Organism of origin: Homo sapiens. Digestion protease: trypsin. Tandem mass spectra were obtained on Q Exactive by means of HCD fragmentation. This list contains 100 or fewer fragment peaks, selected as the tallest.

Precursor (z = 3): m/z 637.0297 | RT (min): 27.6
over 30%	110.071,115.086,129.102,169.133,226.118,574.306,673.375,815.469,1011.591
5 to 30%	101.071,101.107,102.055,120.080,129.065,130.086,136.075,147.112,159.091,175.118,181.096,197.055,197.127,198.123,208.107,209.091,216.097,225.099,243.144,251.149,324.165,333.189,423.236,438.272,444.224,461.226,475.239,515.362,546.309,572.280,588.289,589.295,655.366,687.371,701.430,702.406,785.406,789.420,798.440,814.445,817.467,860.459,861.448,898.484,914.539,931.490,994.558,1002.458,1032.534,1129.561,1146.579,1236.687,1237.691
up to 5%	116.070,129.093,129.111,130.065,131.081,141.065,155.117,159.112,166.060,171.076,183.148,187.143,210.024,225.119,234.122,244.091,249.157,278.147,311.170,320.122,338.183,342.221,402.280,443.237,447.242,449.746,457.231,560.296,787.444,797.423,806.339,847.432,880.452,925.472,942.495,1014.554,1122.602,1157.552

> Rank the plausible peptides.
LHSHVVPQPVNGEIRVK
Confidence: 99%
Lower-ranked matches: nothing close

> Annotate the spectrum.
  147.112 y_1+
  402.280 y_3+
  515.362 y_4+
  701.430 y_6+
  815.469 y_7+
  914.539 y_8+
  1011.591 y_9+
  251.149 b_2+
  338.183 b_3+
  475.239 b_4+
  574.306 b_5+
  673.375 b_6+
  898.484 b_8+
  449.746 b_8++
  129.102 y_1-H2O+
  130.086 y_1-NH3+
  798.440 y_7-NH3+
  994.558 y_9-NH3+
  457.231 b_4-H2O+
  655.366 b_6-H2O+
  447.242 a_4+
  546.309 a_5+
  311.170 int. PVN
  324.165 int. SHV
  423.236 int. SHVV
  461.226 int. HSHV
  101.071 imm Q
  101.107 imm K
  102.055 imm E
  110.071 imm H
  129.111 imm R
Likely also present: KNTAASLQQWK/2 at m/z 637.85, with b_2+ 243.144, y_2+ 333.189, y_6+ 789.420, y_7+ 860.459, y_8+ 931.490, b_9+ 942.495, y_10+ 1146.579